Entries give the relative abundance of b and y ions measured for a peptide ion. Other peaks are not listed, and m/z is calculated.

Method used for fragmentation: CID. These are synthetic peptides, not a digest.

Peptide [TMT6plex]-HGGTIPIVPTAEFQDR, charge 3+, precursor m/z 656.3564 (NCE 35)
[348.21, 10] = b5^2
[396.73, 8] = b6^2
[418.20, 1] = y3
[453.27, 57] = b7^2
[482.23, 100] = y8^2
[502.81, 100] = b8^2
[531.76, 15] = y9^2
[551.33, 3] = b9^2
[565.27, 4] = y4
[582.32, 4] = b4
[588.31, 1] = y10^2
[601.86, 3] = b10^2
[637.38, 78] = b11^2
[694.32, 8] = y5
[695.40, 52] = b5
[701.90, 6] = b12^2
[765.35, 5] = y6
[775.43, 3] = b13^2
[839.46, 1] = b14^2
[866.40, 3] = y7
[896.98, 1] = b15^2
[905.54, 12] = b7
[963.45, 82] = y8
[1004.61, 38] = b8
[1062.52, 5] = y9
[1272.66, 5] = y11
[1273.75, 4] = b11

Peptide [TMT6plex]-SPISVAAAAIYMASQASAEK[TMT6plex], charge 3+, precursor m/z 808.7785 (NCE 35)
[288.68, 8] = y3^2
[317.20, 5] = b1
[376.28, 100] = y1
[414.26, 3] = b2
[475.26, 13] = y7^2
[505.32, 74] = y2
[510.78, 5] = y8^2
[527.34, 11] = b3
[576.36, 50] = y3
[614.37, 8] = b4
[657.83, 11] = y10^2
[663.39, 76] = y4
[713.44, 18] = b5
[714.37, 21] = y11^2
[734.42, 82] = y5
[749.89, 16] = y12^2
[784.48, 34] = b6
[785.41, 53] = y13^2
[820.93, 5] = y14^2
[855.51, 16] = b7
[856.45, 5] = y15^2
[862.48, 16] = y6
[905.98, 8] = y16^2
[926.55, 26] = b8
[949.52, 24] = y7
[997.59, 45] = b9
[1006.04, 5] = y18^2
[1020.55, 11] = y8
[1054.57, 5] = y19^2
[1110.67, 26] = b10
[1151.59, 5] = y9
[1273.74, 11] = b11
[1314.66, 5] = y10
[1475.81, 5] = b13

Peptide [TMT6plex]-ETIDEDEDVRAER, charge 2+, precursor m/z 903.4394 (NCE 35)
[304.16, 1] = y2
[359.21, 6] = b1
[375.20, 5] = y3
[460.26, 5] = b2
[495.24, 3] = y8^2
[531.30, 2] = y4
[559.76, 2] = y9^2
[573.34, 6] = b3
[617.27, 1] = y10^2
[630.37, 60] = y5
[688.37, 100] = b4
[716.34, 2] = b10^2
[724.34, 11] = y12^2
[745.40, 15] = y6
[751.86, 1] = b11^2
[816.38, 28] = b12^2
[817.41, 22] = b5
[874.44, 46] = y7
[932.44, 68] = b6
[989.46, 12] = y8
[1061.48, 14] = b7
[1118.51, 47] = y9
[1176.51, 90] = b8
[1233.53, 4] = y10
[1275.58, 3] = b9
[1346.62, 2] = y11
[1431.68, 6] = b10
[1447.67, 5] = y12
[1502.72, 2] = b11
[1631.76, 21] = b12

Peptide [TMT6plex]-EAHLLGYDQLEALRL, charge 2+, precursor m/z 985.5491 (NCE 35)
[359.21, 24] = b1
[401.29, 2] = y3
[430.25, 28] = b2
[472.32, 17] = y4
[564.80, 5] = b8^2
[567.31, 61] = b3
[601.37, 6] = y5
[628.83, 10] = b9^2
[680.39, 63] = b4
[685.37, 10] = b10^2
[702.40, 1] = y12^2
[714.45, 7] = y6
[749.89, 17] = b11^2
[770.93, 4] = y13^2
[785.41, 16] = b12^2
[793.48, 46] = b5
[806.45, 6] = y14^2
[841.95, 2] = b13^2
[842.51, 100] = y7
[850.50, 19] = b6
[920.00, 30] = b14^2
[957.54, 17] = y8
[1013.56, 11] = b7
[1120.60, 14] = y9
[1128.59, 89] = b8
[1177.62, 94] = y10
[1256.65, 7] = b9
[1290.71, 70] = y11
[1369.73, 6] = b10
[1403.79, 35] = y12
[1498.77, 18] = b11
[1540.85, 24] = y13
[1569.81, 4] = b12
[1611.89, 20] = y14
[1682.90, 4] = b13

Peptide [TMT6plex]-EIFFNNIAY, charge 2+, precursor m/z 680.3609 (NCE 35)
[253.12, 53] = y2
[366.20, 5] = y3
[472.30, 21] = b2
[480.25, 16] = y4
[594.29, 21] = y5
[619.37, 26] = b3
[741.36, 11] = y6
[766.43, 16] = b4
[880.48, 16] = b5
[888.43, 11] = y7
[994.52, 74] = b6
[1107.60, 100] = b7
[1178.64, 16] = b8

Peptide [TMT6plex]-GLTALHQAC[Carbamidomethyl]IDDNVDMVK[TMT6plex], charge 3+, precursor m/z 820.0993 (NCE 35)
[287.19, 3] = b1
[361.21, 3] = y4^2
[376.28, 62] = y1
[400.28, 5] = b2
[411.76, 19] = b6^2
[467.77, 3] = y6^2
[475.78, 84] = b7^2
[501.32, 33] = b3
[525.28, 3] = y7^2
[582.79, 9] = y8^2
[591.32, 6] = b9^2
[606.38, 67] = y3
[639.33, 3] = y9^2
[685.44, 70] = b5
[705.37, 61] = b11^2
[719.35, 6] = y10^2
[721.41, 100] = y4
[754.87, 14] = y11^2
[820.48, 4] = y5
[822.50, 27] = b6
[887.43, 18] = y13^2
[926.96, 58] = b15^2
[934.52, 38] = y6
[943.97, 4] = y14^2
[950.56, 14] = b7
[979.49, 11] = y15^2
[992.48, 25] = b16^2
[1021.60, 11] = b8
[1030.01, 3] = y16^2
[1042.01, 56] = b17^2
[1049.55, 28] = y7
[1086.55, 4] = y17^2
[1164.58, 47] = y8
[1181.63, 5] = b9
[1277.66, 16] = y9
[1294.71, 4] = b10
[1409.74, 25] = b11
[1437.69, 16] = y10
[1508.73, 15] = y11
[1636.79, 3] = y12

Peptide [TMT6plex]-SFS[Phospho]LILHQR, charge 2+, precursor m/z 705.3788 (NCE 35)
[303.18, 21] = y2
[317.20, 14] = b1
[390.25, 1] = y6^2
[440.24, 57] = y3
[464.27, 21] = b2
[473.75, 22] = y7^2
[547.28, 10] = y8^2
[553.32, 100] = y4
[554.29, 28] = b7^2
[618.32, 15] = b8^2
[631.27, 7] = b3
[666.40, 51] = y5
[744.35, 3] = b4
[779.49, 77] = y6
[857.44, 57] = b5
[946.49, 9] = y7
[970.52, 39] = b6
[1093.56, 4] = y8
[1107.58, 18] = b7
[1235.64, 17] = b8

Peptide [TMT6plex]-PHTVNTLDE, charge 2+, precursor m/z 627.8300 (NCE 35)
[263.09, 7] = y2
[376.17, 3] = y3
[389.72, 9] = b5^2
[440.25, 24] = b6^2
[464.28, 6] = b2
[477.22, 3] = y4
[496.79, 15] = b7^2
[554.30, 100] = b8^2
[565.33, 6] = b3
[591.26, 9] = y5
[664.40, 19] = b4
[690.33, 1] = y6
[778.44, 13] = b5
[879.49, 6] = b6
[992.57, 7] = b7

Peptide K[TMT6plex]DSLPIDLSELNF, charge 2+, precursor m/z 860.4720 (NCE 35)
[280.13, 5] = y2
[393.21, 7] = y3
[473.29, 10] = b2
[499.79, 4] = b7^2
[522.26, 3] = y4
[556.33, 22] = b8^2
[560.32, 6] = b3
[599.85, 8] = b9^2
[609.29, 8] = y5
[664.37, 44] = b10^2
[673.41, 100] = b4
[720.91, 61] = b11^2
[722.37, 26] = y6
[770.46, 8] = b5
[777.93, 98] = b12^2
[837.40, 15] = y7
[883.55, 47] = b6
[950.48, 4] = y8
[998.57, 21] = b7
[1047.54, 42] = y9
[1111.66, 47] = b8
[1160.62, 3] = y10
[1198.69, 17] = b9
[1247.65, 2] = y11
[1327.73, 20] = b10
[1440.81, 12] = b11

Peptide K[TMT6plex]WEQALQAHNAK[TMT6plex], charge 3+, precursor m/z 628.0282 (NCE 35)
[272.68, 4] = b2^2
[337.20, 3] = b3^2
[349.71, 34] = y4^2
[376.28, 38] = y1
[385.23, 14] = y5^2
[401.23, 6] = b4^2
[436.75, 29] = b5^2
[447.31, 56] = y2
[449.26, 9] = y6^2
[493.29, 19] = b6^2
[505.80, 18] = y7^2
[541.32, 13] = y8^2
[544.34, 21] = b2
[557.32, 16] = b7^2
[561.36, 100] = y3
[592.83, 78] = b8^2
[605.35, 50] = y9^2
[661.36, 33] = b9^2
[669.87, 12] = y10^2
[673.39, 18] = b3
[698.41, 61] = y4
[718.39, 48] = b10^2
[753.90, 18] = b11^2
[762.91, 4] = y11^2
[769.45, 33] = y5
[801.45, 13] = b4
[872.48, 20] = b5
[897.51, 18] = y6
[985.57, 18] = b6
[1010.59, 3] = y7
[1081.63, 4] = y8
[1113.63, 13] = b7
[1184.66, 23] = b8

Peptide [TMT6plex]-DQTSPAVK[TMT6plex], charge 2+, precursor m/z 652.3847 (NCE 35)
[322.22, 2] = y4^2
[345.20, 75] = b1
[365.74, 2] = y5^2
[376.28, 100] = y1
[473.26, 48] = b2
[475.34, 38] = y2
[480.29, 2] = y7^2
[546.38, 34] = y3
[574.30, 67] = b3
[661.34, 46] = b4
[730.47, 68] = y5
[758.39, 3] = b5
[829.43, 41] = b6
[831.51, 50] = y6
[928.49, 66] = b7
[959.57, 39] = y7